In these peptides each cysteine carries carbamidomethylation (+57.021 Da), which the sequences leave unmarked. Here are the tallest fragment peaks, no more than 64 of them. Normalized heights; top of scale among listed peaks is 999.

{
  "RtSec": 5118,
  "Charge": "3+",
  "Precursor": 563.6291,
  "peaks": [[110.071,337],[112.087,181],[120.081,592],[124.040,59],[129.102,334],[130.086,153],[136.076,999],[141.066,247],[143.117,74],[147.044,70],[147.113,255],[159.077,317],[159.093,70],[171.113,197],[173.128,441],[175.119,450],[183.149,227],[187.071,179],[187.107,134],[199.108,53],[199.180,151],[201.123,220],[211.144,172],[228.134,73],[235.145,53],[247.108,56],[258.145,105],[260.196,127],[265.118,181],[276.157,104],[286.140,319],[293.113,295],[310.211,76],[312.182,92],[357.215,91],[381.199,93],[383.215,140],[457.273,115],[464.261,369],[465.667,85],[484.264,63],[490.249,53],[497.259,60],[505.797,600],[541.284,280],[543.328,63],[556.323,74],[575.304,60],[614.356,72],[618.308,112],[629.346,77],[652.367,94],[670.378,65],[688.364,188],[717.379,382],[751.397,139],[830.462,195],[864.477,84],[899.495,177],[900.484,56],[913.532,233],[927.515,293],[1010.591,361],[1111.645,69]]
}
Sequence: GEYEVTPPKLEGELK
Match probability: 0.99
Explained intensity: 32%; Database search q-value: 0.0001; Source protein: AHNAK nucleoprotein (Ahnak, E9Q616); Residues: 714-728; Taxon: Mus musculus; Order not shown by the fragments: G1-E2, E4-V5, P8-L10, E11-E13
Peaks accounted for: y1 +K 147.113, y2 +L 260.196, y5 +EGE 575.304, y8 +PKL 913.532, y8^2 457.273, y9 +P 1010.591, y9^2 505.797, y10 +T 1111.645, y10^2 556.323, y12^2 +EV 670.378, b2 +GE 187.071, y1-18 129.102, y1-17 130.086, a2 159.077, imm Y 136.076
Further peaks fit a co-eluting peptide: SLPLVQVDEK (2+, m/z 564.32): b2 201.123, y2 276.157, y4 490.249, y5 618.308, y6 717.379, y7 830.462, y8 927.515

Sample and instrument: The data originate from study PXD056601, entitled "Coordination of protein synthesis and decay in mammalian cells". The sample was obtained from Mus musculus. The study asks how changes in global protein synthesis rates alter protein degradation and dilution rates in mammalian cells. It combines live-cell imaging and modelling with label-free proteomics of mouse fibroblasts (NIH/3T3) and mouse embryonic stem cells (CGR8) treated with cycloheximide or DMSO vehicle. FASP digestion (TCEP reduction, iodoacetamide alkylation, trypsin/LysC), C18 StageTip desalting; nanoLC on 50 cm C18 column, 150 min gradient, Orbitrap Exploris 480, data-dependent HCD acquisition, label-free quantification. Proteolysis was carried out with trypsin. Spectra from Orbitrap Exploris 480, fragmentation method HCD.